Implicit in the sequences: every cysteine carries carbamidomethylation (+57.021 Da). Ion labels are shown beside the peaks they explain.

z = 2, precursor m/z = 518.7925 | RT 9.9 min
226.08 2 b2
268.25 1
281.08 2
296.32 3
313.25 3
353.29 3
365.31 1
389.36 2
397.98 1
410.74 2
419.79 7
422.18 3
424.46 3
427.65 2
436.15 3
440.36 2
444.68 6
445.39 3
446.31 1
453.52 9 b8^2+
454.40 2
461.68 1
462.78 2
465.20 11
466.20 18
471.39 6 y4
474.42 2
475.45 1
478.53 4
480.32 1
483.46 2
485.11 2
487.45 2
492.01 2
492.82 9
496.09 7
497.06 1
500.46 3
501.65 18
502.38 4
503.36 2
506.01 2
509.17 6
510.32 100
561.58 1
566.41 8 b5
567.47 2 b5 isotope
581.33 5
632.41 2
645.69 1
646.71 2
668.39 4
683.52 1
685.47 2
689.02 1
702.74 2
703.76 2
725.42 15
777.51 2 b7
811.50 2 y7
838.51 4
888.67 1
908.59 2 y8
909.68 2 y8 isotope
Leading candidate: KPKPDPNQL (prob. 0.98)
Calculated mass: 1035.5713 Da
Precursor mass error: -0.8 ppm
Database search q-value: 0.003
Protein match: Branched-chain-amino-acid aminotransferase 2 (ilvK, P39576)
Position in protein: 15-23
Residues whose order the peaks leave open: K3-D5, P6-N7

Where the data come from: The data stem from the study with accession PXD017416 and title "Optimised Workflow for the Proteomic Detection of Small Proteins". Organism(s): Bacillus subtilis subsp. subtilis str. 168. Protein digestion was performed with trypsin. The data were collected using CID fragmentation. Expect fragment mass errors of up to 0.5 m/z.